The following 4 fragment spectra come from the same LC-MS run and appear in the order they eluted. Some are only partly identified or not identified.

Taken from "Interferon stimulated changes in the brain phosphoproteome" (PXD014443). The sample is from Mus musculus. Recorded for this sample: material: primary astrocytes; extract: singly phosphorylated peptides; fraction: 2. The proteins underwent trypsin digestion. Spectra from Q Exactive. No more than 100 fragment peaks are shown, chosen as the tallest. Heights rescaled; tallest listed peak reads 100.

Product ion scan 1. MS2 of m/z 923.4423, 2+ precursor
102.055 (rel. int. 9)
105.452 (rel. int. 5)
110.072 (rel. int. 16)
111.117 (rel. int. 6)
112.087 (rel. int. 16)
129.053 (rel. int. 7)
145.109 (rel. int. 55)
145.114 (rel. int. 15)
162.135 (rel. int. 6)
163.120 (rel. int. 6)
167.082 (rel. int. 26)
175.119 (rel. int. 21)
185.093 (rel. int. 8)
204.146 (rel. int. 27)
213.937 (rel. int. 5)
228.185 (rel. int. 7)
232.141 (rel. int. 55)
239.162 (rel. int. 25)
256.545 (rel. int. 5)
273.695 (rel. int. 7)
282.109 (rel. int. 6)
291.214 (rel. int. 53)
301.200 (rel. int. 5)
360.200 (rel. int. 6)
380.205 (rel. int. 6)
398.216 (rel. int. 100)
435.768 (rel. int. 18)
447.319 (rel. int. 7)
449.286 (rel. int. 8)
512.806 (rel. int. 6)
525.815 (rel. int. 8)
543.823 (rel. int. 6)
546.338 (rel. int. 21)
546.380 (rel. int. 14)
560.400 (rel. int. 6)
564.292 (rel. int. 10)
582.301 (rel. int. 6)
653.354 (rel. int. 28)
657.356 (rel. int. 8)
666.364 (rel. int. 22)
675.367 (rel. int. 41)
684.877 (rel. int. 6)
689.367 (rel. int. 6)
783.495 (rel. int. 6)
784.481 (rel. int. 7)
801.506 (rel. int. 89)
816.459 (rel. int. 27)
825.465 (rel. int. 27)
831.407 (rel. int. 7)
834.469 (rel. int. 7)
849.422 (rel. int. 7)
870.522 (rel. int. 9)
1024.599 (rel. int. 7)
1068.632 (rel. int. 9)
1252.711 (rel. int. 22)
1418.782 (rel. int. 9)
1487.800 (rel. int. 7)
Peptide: [iTRAQ4plex]-SPS[Phospho]PSPTS[Phospho]PGSLRK[iTRAQ4plex] (highly likely)
Precursor mass error: +1.2 ppm; Bond coverage: 5 of 13; Protein: Serine/threonine-protein kinase DCLK1 (Dclk1, Q9JLM8); Protein's organism: Mus musculus; Stretches of unproven order: P2-S8, P9-S11
Annotation: immonium R-NH3 = 112.087; intact tag = 145.109; PS-H2O internal = 167.082; PS internal = 185.093; a1 = 204.146; b1 = 232.141; y1 = 291.214; a2 = 301.200; b3-H3PO4 = 398.216; y7-H3PO4++ = 435.768; y2 = 447.319; y3 = 560.400; b5-H3PO4 = 582.301; y6-H2O = 783.495; y6-NH3 = 784.481; y6 = 801.506; y7-H3PO4 = 870.522; y9-H3PO4 = 1068.632; y11-H3PO4 = 1252.711

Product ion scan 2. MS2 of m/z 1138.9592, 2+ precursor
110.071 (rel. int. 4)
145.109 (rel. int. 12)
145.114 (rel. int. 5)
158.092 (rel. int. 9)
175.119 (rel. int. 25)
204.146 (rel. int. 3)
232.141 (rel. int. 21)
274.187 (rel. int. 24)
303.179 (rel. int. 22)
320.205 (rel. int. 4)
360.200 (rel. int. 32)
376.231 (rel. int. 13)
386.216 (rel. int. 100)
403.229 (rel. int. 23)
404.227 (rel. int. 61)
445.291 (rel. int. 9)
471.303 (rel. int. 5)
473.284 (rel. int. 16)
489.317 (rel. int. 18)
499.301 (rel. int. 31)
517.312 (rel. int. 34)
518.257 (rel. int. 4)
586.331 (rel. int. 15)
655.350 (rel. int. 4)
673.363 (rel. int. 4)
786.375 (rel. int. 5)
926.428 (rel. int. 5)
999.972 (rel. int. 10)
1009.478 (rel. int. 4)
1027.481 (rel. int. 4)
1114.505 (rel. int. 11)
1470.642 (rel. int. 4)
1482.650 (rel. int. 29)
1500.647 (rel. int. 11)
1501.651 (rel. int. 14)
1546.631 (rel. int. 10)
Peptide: [iTRAQ4plex]-SATLS[Phospho]STES[Phospho]TASGM[Oxidation]QDEVR (less likely); else [iTRAQ4plex]-SATLS[Phospho]STESTAS[Phospho]GM[Oxidation]QDEVR (less likely); else [iTRAQ4plex]-SATLSS[Phospho]TES[Phospho]TASGM[Oxidation]QDEVR (less likely); else [iTRAQ4plex]-SATLSS[Phospho]TESTAS[Phospho]GM[Oxidation]QDEVR (less likely)
The fragments leave the site open.
Annotation, assuming the first: intact tag = 145.109; y1-NH3 = 158.092; y1 = 175.119; a1 = 204.146; b1 = 232.141; y2 = 274.187; b2 = 303.179; a3 = 376.231; b3-H2O = 386.216; y3 = 403.229; b3 = 404.227; a4 = 489.317; b4-H2O = 499.301; b4 = 517.312; y4 = 518.257; b5-H3PO4 = 586.331; b6-H3PO4 = 673.363; y7-CH4SO = 786.375

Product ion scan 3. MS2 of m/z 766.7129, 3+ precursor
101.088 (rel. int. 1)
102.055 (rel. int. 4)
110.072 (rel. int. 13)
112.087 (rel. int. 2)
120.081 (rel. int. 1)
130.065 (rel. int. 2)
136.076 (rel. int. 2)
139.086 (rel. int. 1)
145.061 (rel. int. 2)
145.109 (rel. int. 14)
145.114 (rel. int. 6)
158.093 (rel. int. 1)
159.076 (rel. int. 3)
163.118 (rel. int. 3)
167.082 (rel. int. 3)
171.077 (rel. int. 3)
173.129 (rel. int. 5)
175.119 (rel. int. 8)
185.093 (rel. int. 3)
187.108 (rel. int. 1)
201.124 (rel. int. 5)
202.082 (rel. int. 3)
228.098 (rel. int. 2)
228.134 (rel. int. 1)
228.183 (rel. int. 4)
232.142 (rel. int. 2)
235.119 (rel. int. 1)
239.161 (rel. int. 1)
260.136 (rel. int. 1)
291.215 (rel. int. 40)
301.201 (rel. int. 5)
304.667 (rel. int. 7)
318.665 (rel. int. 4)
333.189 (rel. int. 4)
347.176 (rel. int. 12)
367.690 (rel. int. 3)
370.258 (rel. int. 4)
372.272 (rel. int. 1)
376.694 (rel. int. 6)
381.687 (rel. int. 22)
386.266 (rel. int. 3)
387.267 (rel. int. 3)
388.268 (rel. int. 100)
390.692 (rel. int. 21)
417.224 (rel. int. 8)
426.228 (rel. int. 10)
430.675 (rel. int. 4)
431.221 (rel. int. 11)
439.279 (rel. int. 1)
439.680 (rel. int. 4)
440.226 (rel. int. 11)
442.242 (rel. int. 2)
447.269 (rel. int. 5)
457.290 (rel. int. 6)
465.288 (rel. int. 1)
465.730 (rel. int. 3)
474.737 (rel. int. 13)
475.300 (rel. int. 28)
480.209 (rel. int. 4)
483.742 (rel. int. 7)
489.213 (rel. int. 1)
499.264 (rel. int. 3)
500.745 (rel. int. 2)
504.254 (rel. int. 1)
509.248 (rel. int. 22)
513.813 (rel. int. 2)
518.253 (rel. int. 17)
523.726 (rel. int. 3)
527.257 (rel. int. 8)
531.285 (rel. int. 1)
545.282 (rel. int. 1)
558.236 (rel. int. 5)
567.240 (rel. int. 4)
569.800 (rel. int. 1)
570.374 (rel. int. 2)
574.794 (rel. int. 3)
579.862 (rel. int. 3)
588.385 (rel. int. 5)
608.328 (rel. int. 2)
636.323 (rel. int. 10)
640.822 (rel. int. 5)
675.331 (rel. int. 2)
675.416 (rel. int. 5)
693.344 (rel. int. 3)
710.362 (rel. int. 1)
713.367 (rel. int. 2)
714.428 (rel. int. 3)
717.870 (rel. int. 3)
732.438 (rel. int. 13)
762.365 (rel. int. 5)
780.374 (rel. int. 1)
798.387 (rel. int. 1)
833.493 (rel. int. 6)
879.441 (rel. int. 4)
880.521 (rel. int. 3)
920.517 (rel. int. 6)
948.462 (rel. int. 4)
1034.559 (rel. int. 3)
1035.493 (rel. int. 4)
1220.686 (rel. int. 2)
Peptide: [iTRAQ4plex]-STPS[Phospho]HGSVSSLNSTGSLSPK[iTRAQ4plex] (highly likely); else [iTRAQ4plex]-ST[Phospho]PSHGSVSSLNSTGSLSPK[iTRAQ4plex] (less likely)
The fragments leave the site open.
Precursor mass error: +1.1 ppm; Bond coverage: 13 of 19; Protein: Epidermal growth factor receptor substrate 15-like 1 (Eps15l1, Q60902); Protein's organism: Mus musculus; Stretches of unproven order: P3-S7, S9-L11
Annotation, assuming the first: immonium H = 110.072; GS internal = 145.061; intact tag = 145.109; TG internal = 159.076; SP-H2O internal = 167.082; SL-CO internal = 173.129; SP internal = 185.093; SV internal = 187.108; SL internal = 201.124; NS internal = 202.082; LN internal = 228.134; b1 = 232.142; y1 = 291.215; b5-H3PO4++ = 318.665; b2 = 333.189; b6-H3PO4++ = 347.176; y2-H2O = 370.258; y2 = 388.268; b7-H3PO4++ = 390.692; b7-H2O++ = 430.675; b7++ = 439.680; b8-H3PO4++ = 440.226; y3-H2O = 457.290; y3 = 475.300; b8-H2O++ = 480.209; b9-H3PO4++ = 483.742; b8++ = 489.213; b4-H3PO4 = 499.264; b9-H2O++ = 523.726; b10-H3PO4++ = 527.257; b10-H2O++ = 567.240; y4-H2O = 570.374; y4 = 588.385; b5-H3PO4 = 636.323; b12-H3PO4++ = 640.822; y5 = 675.416; b6-H3PO4 = 693.344; y6-H2O = 714.428; y6 = 732.438; b7-H3PO4 = 780.374; y7 = 833.493; b8-H3PO4 = 879.441; y8 = 920.517; y9 = 1034.559

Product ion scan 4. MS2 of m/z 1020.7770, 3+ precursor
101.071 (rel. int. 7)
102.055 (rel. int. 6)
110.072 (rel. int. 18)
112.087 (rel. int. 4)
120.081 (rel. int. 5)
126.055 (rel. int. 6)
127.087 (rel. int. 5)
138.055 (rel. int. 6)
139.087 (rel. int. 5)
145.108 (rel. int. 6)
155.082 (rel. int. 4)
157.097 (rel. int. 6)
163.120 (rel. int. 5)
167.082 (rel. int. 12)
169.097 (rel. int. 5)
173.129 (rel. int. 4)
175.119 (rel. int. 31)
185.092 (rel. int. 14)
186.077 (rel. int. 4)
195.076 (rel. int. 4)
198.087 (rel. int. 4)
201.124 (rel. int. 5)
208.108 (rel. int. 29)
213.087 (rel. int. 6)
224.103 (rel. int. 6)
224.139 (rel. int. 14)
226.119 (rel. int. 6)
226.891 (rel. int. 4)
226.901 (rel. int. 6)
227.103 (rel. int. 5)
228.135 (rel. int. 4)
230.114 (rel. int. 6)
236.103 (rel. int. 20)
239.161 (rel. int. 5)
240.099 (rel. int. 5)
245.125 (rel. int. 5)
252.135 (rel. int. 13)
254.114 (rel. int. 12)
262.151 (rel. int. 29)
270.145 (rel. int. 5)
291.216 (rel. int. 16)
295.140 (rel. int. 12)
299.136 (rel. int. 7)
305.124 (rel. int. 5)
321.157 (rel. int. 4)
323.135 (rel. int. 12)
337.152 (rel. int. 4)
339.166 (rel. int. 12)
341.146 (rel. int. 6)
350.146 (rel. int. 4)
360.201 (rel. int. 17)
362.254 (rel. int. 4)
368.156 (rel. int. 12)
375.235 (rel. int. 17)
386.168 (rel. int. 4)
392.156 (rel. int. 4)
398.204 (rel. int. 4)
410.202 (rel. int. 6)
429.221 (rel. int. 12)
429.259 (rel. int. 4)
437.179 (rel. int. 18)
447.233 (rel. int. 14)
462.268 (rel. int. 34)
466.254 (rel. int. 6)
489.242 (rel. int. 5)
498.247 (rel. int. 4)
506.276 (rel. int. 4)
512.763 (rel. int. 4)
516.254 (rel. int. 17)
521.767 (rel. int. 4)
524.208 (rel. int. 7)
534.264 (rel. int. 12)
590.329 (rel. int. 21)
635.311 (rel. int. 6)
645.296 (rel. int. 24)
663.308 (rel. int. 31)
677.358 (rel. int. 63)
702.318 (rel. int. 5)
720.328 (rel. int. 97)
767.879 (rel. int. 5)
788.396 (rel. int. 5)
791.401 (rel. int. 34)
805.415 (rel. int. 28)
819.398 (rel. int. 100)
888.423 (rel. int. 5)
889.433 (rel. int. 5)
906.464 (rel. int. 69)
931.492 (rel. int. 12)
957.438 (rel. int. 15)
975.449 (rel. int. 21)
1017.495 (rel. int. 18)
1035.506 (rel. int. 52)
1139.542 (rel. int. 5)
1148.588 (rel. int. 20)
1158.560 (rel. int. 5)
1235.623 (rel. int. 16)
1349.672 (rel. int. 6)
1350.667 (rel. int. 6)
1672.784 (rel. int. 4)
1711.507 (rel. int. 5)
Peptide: [iTRAQ4plex]-SQSSEGVSS[Phospho]LSSS[Phospho]PSNSLETQSQSLSR (less likely); else [iTRAQ4plex]-SQSSEGVS[Phospho]SLSSS[Phospho]PSNSLETQSQSLSR (less likely); else [iTRAQ4plex]-SQSSEGVS[Phospho]SLS[Phospho]SSPSNSLETQSQSLSR (less likely); else [iTRAQ4plex]-SQSSEGVSS[Phospho]LS[Phospho]SSPSNSLETQSQSLSR (less likely)
The fragments leave the site open.
Annotation, assuming the first: immonium Q = 101.071; immonium E = 102.055; immonium R-NH3 = 112.087; intact tag = 145.108; GV internal = 157.097; PS-H2O internal = 167.082; LS-CO internal = 173.129; y1 = 175.119; PS internal = 185.092; LS internal = 201.124; TQ internal = 230.114; y2-NH3 = 245.125; y2 = 262.151; PSN internal = 299.136; b2 = 360.201; y3 = 375.235; PSNS internal = 386.168; b3-H2O = 429.221; b3 = 447.233; y4 = 462.268; b4-H2O = 516.254; b4 = 534.264; y5 = 590.329; a5 = 635.311; b5-H2O = 645.296; b5 = 663.308; y6 = 677.358; b6-H2O = 702.318; b6 = 720.328; y7-NH3 = 788.396; a7 = 791.401; y7 = 805.415; b7 = 819.398; b8-H2O = 888.423; y8-NH3 = 889.433; y8 = 906.464; b9-H3PO4 = 975.449; y9-H2O = 1017.495; y9 = 1035.506; y10 = 1148.588; y11 = 1235.623; y12 = 1349.672; y12 iso1 = 1350.667